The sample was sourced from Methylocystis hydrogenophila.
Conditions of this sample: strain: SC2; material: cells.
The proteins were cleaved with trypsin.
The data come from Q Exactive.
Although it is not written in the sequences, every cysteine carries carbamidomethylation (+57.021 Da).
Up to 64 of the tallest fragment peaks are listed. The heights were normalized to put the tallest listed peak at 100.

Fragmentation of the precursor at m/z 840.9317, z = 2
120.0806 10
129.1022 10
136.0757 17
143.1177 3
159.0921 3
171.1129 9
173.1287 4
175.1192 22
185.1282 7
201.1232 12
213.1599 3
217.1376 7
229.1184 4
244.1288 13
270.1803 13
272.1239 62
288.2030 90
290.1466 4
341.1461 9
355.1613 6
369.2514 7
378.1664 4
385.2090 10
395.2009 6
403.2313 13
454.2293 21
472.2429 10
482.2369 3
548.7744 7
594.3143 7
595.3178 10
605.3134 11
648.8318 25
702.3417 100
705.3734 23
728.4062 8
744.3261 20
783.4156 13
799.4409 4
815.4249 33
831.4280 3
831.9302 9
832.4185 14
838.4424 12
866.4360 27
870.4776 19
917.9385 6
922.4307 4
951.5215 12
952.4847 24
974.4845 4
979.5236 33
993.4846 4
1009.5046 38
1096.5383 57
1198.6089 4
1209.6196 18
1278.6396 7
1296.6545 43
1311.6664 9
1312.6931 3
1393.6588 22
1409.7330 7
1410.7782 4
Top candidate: DGVISLSGHLPSDDLR - 99%
Modified residues: none | Formula: C71H117N21O26 | Calculated mass: 1679.8479 Da | Precursor mass error: +0.6 ppm | Intensity explained: 78% | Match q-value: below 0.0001 | Protein: BON domain-containing protein (EHO51_09180, A0A3G8M9G8) | Measured neutral mass: 1679.849 Da | Residues the ladder does not order: G2-V3, P11-D13
What each peak is: 173.13 -> internal IS-28; 175.12 -> y1; 201.12 -> internal IS; 213.16 -> internal VI; 229.12 -> internal DL; 244.13 -> a3; 272.12 -> b3; 288.20 -> y2; 385.21 -> b4; 395.20 -> internal LSGH; 403.23 -> y3; 454.23 -> b5-18; 472.24 -> b5; 548.77 -> y10^2; 605.31 -> y11^2; 648.83 -> y12^2; 702.34 -> y6; 705.37 -> y13^2; 783.42 -> y15^2; 815.42 -> y7; 831.93 -> p-18^2; 832.42 -> p-17^2; 838.44 -> a9; 866.44 -> b9; 951.52 -> a10; 952.48 -> y8; 979.52 -> b10; 1009.50 -> y9; 1096.54 -> y10; 1209.62 -> y11; 1278.64 -> b13; 1296.65 -> y12; 1393.66 -> b14; 1409.73 -> y13
Another precursor seems to contribute: AVVVIDNVAAGPAIGGTR/2 at m/z 840.47, with 171.11 -> b2; 270.18 -> b3; 369.25 -> b4; 728.41 -> y8; 799.44 -> y9; 870.48 -> y10; 1410.78 -> y15